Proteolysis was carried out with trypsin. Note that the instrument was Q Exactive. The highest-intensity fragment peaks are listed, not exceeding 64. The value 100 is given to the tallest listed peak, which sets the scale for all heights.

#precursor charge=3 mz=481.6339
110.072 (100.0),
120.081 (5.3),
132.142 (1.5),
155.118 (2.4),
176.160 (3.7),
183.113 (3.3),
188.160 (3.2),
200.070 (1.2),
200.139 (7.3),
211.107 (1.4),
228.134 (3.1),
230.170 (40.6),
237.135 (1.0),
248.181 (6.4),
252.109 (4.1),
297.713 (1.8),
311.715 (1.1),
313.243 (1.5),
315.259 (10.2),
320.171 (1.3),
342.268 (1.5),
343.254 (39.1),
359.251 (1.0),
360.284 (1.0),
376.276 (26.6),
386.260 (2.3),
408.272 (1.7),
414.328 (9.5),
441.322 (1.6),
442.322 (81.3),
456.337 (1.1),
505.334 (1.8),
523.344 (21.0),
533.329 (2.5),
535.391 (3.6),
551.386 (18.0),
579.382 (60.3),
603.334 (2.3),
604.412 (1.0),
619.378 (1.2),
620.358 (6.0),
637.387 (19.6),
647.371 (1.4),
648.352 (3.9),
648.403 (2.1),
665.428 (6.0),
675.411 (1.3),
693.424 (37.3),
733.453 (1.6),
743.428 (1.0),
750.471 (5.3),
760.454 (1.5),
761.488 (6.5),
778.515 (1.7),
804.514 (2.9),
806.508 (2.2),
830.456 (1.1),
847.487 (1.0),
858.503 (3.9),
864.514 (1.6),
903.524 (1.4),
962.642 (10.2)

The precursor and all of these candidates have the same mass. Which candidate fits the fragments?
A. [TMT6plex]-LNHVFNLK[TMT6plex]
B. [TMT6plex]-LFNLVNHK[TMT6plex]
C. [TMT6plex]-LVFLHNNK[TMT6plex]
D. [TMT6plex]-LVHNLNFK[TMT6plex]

[TMT6plex]-LVHNLNFK[TMT6plex], listed as D. b and y ions matched in the spectrum: 4 for A, 2 for B, 3 for C and 10 for D.

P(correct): 0.99
Assigned peaks:
* 376.276 = y1
* 523.344 = y2
* 637.387 = y3
* 750.471 = y4
* 864.514 = y5
* 343.254 = b1
* 442.322 = b2
* 579.382 = b3
* 693.424 = b4
* 806.508 = b5
* 359.251 = y1-NH3
* 505.334 = y2-H2O
* 619.378 = y3-H2O
* 620.358 = y3-NH3
* 847.487 = y5-NH3
* 675.411 = b4-H2O
* 903.524 = b6-NH3
* 315.259 = a1
* 414.328 = a2
* 551.386 = a3
* 665.428 = a4
* 778.515 = a5
* 200.139 = internal NL-CO
* 228.134 = internal NL
* 237.135 = internal VH
* 252.109 = internal HN
* 110.072 = imm. H
* 120.081 = imm. F
* 230.170 = whole tag